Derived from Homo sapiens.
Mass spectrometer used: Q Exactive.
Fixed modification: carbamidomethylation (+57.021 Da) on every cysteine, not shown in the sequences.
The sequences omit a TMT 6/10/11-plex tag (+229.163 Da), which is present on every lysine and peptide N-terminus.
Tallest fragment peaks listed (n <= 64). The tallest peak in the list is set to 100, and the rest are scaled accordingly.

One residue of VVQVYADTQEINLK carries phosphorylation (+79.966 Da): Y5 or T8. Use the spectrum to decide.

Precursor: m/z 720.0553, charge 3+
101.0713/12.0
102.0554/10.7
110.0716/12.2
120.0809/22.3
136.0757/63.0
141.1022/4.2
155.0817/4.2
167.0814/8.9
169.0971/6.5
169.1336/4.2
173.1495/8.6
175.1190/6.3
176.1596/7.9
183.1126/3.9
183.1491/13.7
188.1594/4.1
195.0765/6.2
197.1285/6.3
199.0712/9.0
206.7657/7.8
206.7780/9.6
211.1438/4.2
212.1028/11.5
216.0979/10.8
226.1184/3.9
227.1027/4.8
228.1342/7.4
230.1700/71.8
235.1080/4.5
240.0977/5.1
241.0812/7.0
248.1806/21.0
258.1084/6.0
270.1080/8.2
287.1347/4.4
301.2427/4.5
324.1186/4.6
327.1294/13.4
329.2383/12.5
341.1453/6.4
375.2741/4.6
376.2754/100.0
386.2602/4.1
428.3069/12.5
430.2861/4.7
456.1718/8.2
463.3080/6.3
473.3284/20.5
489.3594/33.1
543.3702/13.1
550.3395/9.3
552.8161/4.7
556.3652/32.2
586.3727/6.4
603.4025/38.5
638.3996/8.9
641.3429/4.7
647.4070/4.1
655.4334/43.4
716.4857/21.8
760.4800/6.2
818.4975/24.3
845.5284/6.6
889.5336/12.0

T8 is the site: VVQVYADT(+79.97)QEINLK. Judged by b5 at 818.4975 and b6 at 889.5336, the fit is to T8 and not to Y5.

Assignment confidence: 99%
Peak labels:
376.2754  y1
489.3594  y2
603.4025  y3
716.4857  y4
845.5284  y5
329.2383  b1
428.3069  b2
556.3652  b3
655.4334  b4
818.4975  b5
889.5336  b6
586.3727  y3-NH3
301.2427  a1
228.1342  int(VQ)
235.1080  int(YA)
240.0977  int(QE-H2O)
258.1084  int(QE)
101.0713  imm Q
102.0554  imm E
136.0757  imm Y
230.1700  intact tag